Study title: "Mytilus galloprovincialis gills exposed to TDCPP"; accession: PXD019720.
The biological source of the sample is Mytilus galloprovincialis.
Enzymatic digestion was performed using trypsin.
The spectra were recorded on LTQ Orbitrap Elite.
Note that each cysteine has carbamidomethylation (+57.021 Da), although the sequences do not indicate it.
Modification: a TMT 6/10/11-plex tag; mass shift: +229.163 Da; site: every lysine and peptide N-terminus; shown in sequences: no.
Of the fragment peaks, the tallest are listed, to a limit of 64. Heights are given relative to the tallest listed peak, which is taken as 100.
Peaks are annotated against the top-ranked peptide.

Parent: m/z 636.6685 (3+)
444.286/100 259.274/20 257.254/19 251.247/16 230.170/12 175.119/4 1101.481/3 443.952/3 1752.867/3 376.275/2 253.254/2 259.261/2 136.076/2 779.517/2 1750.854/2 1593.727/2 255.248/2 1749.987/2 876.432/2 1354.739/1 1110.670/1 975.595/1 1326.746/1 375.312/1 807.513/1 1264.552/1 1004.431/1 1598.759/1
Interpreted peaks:
175.12  y1
1004.43  y8
1101.48  y9
1264.55  y10
807.51  b3
975.60  b5
1354.74  b8
779.52  a3
1326.75  a8
136.08  Y immonium
230.17  whole tag
Candidates:
1) GKYPAYSEYTDR [good, 90%]
Modified residues: only the fixed ones; Error: +0.3 ppm; Explained intensity: 14%; Species: Mytilus galloprovincialis; Observed mass: 1906.984 Da; Residues whose order the peaks leave open: G1-K2, Y6-E8, Y9-D11